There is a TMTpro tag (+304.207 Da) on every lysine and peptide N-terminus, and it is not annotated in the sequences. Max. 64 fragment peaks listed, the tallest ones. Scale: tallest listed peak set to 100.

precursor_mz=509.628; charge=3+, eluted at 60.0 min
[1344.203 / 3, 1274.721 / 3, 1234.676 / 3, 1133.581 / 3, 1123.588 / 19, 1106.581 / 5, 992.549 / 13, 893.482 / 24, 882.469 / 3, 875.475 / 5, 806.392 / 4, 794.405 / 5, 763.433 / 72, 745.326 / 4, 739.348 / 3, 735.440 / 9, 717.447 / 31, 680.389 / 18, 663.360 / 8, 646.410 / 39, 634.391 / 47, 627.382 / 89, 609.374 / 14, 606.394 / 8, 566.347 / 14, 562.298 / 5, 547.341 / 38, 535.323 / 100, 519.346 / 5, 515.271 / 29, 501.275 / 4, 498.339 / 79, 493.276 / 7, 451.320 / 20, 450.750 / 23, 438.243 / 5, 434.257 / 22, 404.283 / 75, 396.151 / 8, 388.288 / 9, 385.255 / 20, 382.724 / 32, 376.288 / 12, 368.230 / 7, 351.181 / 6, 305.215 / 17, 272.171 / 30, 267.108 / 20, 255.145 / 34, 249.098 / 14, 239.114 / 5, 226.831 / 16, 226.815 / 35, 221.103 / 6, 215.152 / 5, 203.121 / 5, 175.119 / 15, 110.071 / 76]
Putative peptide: VMVEHEILPR
Probability correct: 0.99
Other possibilities: nothing close
Chemical formula: C62[13C]7H116N16[15N]2O18S
Monoisotopic mass: 1525.8611 Da
Intensity explained: 74%
Bond coverage: 9 of 9
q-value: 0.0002
Observed mass: 1525.862 Da
Ions assigned:
mz,ion
175.119,y_1
272.171,y_2
385.255,y_3
498.339,y_4
627.382,y_5
382.724,y_6++
893.482,y_7
992.549,y_8
1123.588,y_9
562.298,y_9++
404.283,b_1
535.323,b_2
634.391,b_3
763.433,b_4
450.750,b_5++
515.271,b_6++
255.145,y_2-NH3
368.230,y_3-NH3
609.374,y_5-H2O
875.475,y_7-H2O
438.243,y_7-H2O++
376.288,a_1
606.394,a_3
735.440,a_4
239.114,EH-CO internal
249.098,EH-H2O internal
267.108,EH internal
396.151,EHE internal
493.276,HEIL internal
110.071,imm H
305.215,cleaved tag

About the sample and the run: Digestion: trypsin. Measured on Orbitrap Fusion Lumos.